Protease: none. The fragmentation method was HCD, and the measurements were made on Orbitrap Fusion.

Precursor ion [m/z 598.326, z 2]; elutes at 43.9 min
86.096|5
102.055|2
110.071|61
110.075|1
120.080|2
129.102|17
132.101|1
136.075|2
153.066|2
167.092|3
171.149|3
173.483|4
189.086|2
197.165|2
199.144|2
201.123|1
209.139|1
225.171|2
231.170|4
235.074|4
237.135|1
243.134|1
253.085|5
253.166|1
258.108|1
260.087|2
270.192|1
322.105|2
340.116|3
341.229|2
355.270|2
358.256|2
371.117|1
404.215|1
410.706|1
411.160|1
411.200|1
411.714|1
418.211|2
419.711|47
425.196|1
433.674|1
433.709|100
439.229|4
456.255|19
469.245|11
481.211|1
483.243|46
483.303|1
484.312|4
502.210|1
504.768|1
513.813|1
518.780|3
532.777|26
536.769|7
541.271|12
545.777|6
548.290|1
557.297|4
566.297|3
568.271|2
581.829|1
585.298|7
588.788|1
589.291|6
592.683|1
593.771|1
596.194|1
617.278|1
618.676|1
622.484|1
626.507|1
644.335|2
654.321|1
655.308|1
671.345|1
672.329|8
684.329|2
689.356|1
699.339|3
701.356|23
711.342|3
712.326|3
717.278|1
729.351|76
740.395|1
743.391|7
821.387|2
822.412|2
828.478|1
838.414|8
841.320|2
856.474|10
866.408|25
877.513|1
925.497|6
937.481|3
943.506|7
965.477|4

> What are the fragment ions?
immonium L/I 86.096
immonium E 102.055
immonium H 110.071
y1 132.101
internal VV-28 171.149
internal VV 199.144
internal HV-28 209.139
y2 231.170
internal HV 237.135
b2-17 253.166
b2 270.192
b3 341.229
internal ESGH 411.160
b8-17(2+) 425.196
b8(2+) 433.709
b4-17 439.229
b4 456.255
b9(2+) 483.243
b10(2+) 532.777
b5-17 568.271
b5 585.298
a6 644.335
b6-18 654.321
b6-17 655.308
b6 672.329
a7 701.356
b7-18 711.342
b7-17 712.326
b7 729.351
y7 740.395
a8 838.414
b8 866.408
a9 937.481
b9 965.477

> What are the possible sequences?
RLADESGHVVL (high)
Likely interfering peptide: KLLESGDLSM(ox)S, 2+, precursor 598.30. Ions: y2 253.085, y3 340.116, b3 355.270, b4 484.312, b7 743.391, y8 841.320, b8 856.474, b9 943.506